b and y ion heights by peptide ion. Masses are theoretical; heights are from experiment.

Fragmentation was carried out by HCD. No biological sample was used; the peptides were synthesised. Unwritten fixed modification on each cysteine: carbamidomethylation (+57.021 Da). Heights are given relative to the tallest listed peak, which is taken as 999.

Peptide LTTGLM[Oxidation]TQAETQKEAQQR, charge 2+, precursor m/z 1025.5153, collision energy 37
[175.119,353] <y1>
[502.273,569] <y4>
[631.316,379] <y5>
[709.355,155] <y12²⁺>
[759.411,153] <y6>
[887.469,343] <y7>
[988.517,713] <y8>
[1117.560,523] <y9>
[1188.597,999] <y10>
[1316.655,418] <y11>
[1417.703,565] <y12>

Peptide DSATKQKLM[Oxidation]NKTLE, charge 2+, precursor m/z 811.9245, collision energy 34
[148.060,233] <y1>
[203.066,268] <b2>
[261.145,246] <y2>
[274.103,301] <b3>
[375.151,625] <b4>
[490.287,230] <y4>
[503.246,104] <b5>
[604.330,241] <y5>
[624.853,125] <y10²⁺>
[631.332,999] <b11²⁺>
[675.376,184] <y11²⁺>
[681.856,725] <b12²⁺>
[738.398,573] <b13²⁺>
[751.365,189] <y6>
[754.411,207] <y13²⁺>
[864.450,143] <y7>
[872.484,188] <b8>
[992.544,169] <y8>

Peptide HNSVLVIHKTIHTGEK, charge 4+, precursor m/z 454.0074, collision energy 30
[147.113,999] <y1>
[252.109,116] <b2>
[276.150,86] <b5²⁺>
[276.155,86] <y2>
[286.145,72] <y5²⁺>
[333.177,90] <y3>
[350.861,98] <y9³⁺>
[434.225,447] <y4>
[438.210,460] <b4>
[494.284,98] <b13³⁺>
[525.788,598] <y9²⁺>
[551.294,694] <b5>
[556.306,121] <b15³⁺>
[571.283,264] <y5>
[582.330,293] <y10²⁺>
[631.864,296] <y11²⁺>
[650.362,482] <b6>
[688.406,92] <y12²⁺>
[785.415,292] <y7>
[913.510,145] <y8>

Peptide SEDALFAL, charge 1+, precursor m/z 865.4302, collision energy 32
[217.082,317] <b2>
[332.109,314] <b3>
[403.146,999] <b4>
[516.230,932] <b5>
[663.298,346] <b6>
[734.336,277] <b7>

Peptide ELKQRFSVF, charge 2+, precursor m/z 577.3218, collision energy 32
[166.086,569] <y1>
[243.134,82] <b2>
[265.155,185] <y2>
[328.198,11] <b5²⁺>
[371.229,15] <b3>
[401.732,25] <b6²⁺>
[445.248,117] <b7²⁺>
[456.259,572] <y7²⁺>
[494.782,223] <b8²⁺>
[499.287,35] <b4>
[512.801,241] <y8²⁺>
[655.356,396] <y5>
[783.415,999] <y6>
[802.457,46] <b6>
[889.489,171] <b7>
[911.510,799] <y7>
[988.557,152] <b8>
[1024.594,19] <y8>

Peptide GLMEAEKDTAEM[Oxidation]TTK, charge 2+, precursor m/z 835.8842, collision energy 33
[147.113,587] <y1>
[171.113,580] <b2>
[248.160,658] <y2>
[302.153,602] <b3>
[349.208,523] <y3>
[431.196,453] <b4>
[496.244,439] <y4>
[502.233,260] <b5>
[585.271,102] <y10²⁺>
[588.266,113] <b11²⁺>
[620.790,253] <y11²⁺>
[625.286,250] <y5>
[631.276,223] <b6>
[685.311,474] <y12²⁺>
[696.323,241] <y6>
[750.831,579] <y13²⁺>
[797.371,547] <y7>
[874.398,501] <b8>
[912.398,999] <y8>
[975.445,175] <b9>
[1040.493,840] <y9>
[1046.482,182] <b10>
[1169.535,548] <y10>
[1175.525,269] <b11>
[1240.573,619] <y11>
[1369.615,351] <y12>
[1500.656,107] <y13>